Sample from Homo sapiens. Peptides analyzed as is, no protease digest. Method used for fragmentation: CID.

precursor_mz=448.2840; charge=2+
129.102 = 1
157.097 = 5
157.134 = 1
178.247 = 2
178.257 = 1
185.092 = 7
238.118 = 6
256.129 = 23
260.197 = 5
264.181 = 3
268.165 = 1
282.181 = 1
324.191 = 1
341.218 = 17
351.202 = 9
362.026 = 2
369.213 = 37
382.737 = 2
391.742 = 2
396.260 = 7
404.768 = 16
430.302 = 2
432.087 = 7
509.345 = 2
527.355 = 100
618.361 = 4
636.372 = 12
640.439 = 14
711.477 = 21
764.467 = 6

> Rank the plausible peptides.
1. SPALPGLKL (firm)

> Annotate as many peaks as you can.
y5 = 527.355, b4 = 369.213, b3 = 256.129, y7 = 711.477, a4 = 341.218, y8(2+) = 404.768, y6 = 640.439, b7 = 636.372, b4-18 = 351.202, int(PGLK) = 396.260, b2 = 185.092, b3-18 = 238.118, b8 = 764.467, y2 = 260.197, a2 = 157.097, b7-18 = 618.361, y5(2+) = 264.181, b8(2+) = 382.737, y4 = 430.302, int(PAL) = 282.181, int(LPG) = 268.165

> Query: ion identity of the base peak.
Ion y5 is the peak at m/z 527.355: the last 5 residues (PGLKL), charge 1+.

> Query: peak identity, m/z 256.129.
m/z 256.129 is identified as b3, representing the first 3 residues (SPA), charge 1+.